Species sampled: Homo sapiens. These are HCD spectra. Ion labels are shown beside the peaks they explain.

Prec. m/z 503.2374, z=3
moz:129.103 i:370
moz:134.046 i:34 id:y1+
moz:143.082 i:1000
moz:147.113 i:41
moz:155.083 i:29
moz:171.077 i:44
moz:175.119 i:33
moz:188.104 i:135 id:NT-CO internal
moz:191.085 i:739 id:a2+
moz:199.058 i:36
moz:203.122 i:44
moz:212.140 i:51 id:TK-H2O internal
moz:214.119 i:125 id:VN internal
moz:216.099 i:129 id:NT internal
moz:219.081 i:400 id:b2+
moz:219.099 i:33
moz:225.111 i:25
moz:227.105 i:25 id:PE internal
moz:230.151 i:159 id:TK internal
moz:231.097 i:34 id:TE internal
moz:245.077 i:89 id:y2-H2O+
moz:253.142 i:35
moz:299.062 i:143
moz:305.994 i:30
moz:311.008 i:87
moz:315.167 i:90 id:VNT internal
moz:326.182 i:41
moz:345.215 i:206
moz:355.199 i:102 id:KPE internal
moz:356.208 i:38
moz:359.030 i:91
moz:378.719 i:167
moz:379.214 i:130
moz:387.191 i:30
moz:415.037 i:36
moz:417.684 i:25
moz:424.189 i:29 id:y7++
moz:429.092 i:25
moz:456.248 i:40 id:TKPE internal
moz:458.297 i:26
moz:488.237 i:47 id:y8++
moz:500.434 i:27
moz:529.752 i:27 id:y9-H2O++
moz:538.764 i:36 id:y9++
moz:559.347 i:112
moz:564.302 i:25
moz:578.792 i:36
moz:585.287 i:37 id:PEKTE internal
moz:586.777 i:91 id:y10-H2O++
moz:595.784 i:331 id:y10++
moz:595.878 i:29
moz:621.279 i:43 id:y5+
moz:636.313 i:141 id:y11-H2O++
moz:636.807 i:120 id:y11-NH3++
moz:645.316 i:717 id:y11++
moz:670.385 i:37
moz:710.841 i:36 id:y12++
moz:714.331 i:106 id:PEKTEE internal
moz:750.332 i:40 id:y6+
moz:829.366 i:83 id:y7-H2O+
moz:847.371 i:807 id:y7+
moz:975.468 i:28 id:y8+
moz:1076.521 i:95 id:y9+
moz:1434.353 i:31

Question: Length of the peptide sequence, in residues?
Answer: The peptide is 13 residues long.

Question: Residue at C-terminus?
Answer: D (aspartate).

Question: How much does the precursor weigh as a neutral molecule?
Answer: Multiplying (m/z − 1.00728) by 3 gives a neutral mass of 1506.690 Da.

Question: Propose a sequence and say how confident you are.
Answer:
- SMVNTKPEKTEED - 99%